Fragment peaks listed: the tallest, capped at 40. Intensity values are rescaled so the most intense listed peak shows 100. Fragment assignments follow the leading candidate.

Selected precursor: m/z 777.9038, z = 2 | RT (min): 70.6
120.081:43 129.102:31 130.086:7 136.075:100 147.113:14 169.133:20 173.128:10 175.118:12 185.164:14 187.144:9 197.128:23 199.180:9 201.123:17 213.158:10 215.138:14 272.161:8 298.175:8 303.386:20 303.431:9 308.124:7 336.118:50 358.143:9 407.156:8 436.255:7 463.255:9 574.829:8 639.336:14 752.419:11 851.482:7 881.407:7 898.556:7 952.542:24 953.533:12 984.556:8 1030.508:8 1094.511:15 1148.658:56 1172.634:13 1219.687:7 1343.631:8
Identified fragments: 129.102 (y(1)-H2O), 130.086 (y(1)-NH3), 136.075 (imm(Y)), 147.113 (y(1)), 169.133 (int PV-CO), 173.128 (int VT-CO), 185.164 (int VI-CO), 187.144 (int IT-CO), 197.128 (int PV), 201.123 (int VT), 213.158 (int VI), 215.138 (int IT), 298.175 (int PVT), 308.124 (a(3)), 336.118 (b(3)), 407.156 (b(4)), 574.829 (y(10)^2), 639.336 (y(5)), 752.419 (y(6)), 851.482 (y(7)), 952.542 (y(8)), 1148.658 (y(10)), 1219.687 (y(11))
Candidate sequences: {"DGYAPVTVITYLDK": "99%"}
Modifications: none; Backbone bonds with an ion: 7 of 13; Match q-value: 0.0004; Neutral mass: 1553.793 Da; Residues whose order the peaks leave open: D1-Y3, P5-V6, T10-D13

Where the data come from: Digest: trypsin. Fragmented using HCD.